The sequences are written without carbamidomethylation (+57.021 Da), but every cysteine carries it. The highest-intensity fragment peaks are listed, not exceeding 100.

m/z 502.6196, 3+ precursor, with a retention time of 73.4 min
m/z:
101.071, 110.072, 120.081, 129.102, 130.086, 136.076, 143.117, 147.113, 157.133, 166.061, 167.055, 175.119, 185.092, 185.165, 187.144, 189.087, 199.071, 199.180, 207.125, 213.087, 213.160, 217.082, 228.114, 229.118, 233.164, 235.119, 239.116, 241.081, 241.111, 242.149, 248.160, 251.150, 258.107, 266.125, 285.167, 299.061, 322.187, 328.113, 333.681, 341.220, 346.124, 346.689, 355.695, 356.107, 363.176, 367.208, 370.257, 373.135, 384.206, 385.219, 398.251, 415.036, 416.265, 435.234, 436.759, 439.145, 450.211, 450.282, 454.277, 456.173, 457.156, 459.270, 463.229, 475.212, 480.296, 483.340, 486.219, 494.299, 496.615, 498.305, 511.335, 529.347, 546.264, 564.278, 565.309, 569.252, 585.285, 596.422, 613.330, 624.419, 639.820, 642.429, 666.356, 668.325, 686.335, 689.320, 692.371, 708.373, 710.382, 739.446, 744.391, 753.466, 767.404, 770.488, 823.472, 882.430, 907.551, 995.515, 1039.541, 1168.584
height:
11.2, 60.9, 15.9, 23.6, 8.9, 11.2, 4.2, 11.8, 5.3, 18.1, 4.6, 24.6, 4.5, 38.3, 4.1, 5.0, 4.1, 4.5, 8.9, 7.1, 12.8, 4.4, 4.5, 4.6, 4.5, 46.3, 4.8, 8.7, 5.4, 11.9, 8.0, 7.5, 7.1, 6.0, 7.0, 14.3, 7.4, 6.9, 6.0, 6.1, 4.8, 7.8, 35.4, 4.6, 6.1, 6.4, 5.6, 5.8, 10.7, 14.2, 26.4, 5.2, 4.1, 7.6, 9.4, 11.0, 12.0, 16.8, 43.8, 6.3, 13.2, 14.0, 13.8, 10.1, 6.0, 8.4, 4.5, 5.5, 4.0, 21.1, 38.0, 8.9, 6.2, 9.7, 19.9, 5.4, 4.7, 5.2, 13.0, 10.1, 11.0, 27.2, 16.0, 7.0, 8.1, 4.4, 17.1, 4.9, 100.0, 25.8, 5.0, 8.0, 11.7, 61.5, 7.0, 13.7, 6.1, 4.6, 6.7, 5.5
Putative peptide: RQLLLDTTDKFR
Match probability: 99%
PTMs: none | Monoisotopic mass: 1504.8362 Da | Precursor mass error: +0.5 ppm | Intensity explained: 24% | Backbone bonds with an ion: 10 of 11 | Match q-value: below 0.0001 | Source protein: Spectrin beta chain (Sptbn2, Q68FG2) | Organism: Mus musculus | Neutral mass: 1504.837 Da
Peak assignments: b4 511.335 | b3 398.251 | b6 739.446 | y1 175.119 | y4 565.309 | y3 450.282 | y5 666.356 | Imm-F 120.081 | y7 882.430 | y6 767.404 | Imm-Q 101.071 | y6++ 384.206 | b5 624.419 | a4 483.340 | y2 322.187 | b7-NH3 823.472 | b2 285.167 | b9-NH3 1039.541 | y5++ 333.681 | a3 370.257 | a5 596.422 | y8 995.515 | precursor-H2O+++ 496.615
Probably mixed in: VLQEDTLPDLHTK [z=3] - y1 147.113 | b2 213.160 | y2 248.160 | b3 341.220 | y3 385.219 | y4 498.305 | b5 585.285 | y5 613.330 | b6 686.335 | y6 710.382 | y10 1168.584

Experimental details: The sample comes from Mus musculus. Sample conditions: genotype: wild type; material: forebrain; extract: integral membrane fraction (carbonate-extracted); time: adult. The proteins were cleaved with trypsin.